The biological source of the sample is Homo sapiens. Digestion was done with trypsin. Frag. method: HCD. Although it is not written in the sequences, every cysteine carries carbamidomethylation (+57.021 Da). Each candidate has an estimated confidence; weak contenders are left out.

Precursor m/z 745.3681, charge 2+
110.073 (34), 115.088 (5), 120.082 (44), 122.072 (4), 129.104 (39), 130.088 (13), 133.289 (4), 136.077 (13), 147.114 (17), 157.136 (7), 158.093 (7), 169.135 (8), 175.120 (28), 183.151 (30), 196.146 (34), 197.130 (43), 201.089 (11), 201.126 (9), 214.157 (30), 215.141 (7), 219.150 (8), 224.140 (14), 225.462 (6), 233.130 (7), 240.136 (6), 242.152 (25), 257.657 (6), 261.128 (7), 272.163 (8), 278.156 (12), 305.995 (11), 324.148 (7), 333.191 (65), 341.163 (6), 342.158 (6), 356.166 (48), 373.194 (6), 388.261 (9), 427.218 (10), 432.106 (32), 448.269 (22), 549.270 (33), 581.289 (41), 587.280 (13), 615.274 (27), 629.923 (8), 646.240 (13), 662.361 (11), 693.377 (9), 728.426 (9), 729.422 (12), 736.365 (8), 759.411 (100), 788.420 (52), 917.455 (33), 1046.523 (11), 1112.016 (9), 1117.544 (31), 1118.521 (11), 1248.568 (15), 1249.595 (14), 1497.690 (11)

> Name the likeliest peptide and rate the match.
QLMAEEGPWGLMK (99%)

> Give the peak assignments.
788.42 y7; 356.17 b3-NH3; 129.10 y1-H2O; 917.46 y8; 1117.54 y10; 214.16 a2; 242.15 b2; 147.11 y1; 224.14 b2-H2O; 130.09 y1-NH3; 278.16 y2; 736.37 precursor-H2O++; 261.13 y2-NH3; 373.19 b3; 341.16 internal GPW

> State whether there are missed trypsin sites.
Count: 0.

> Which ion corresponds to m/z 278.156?
At m/z 278.156 the ion is y2, which denotes the last 2 residues (MK), charge 1+.

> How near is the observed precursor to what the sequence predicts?
m/z calculated: 745.3625. Resulting error: +7.5 ppm.

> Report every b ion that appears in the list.
b2 and b3.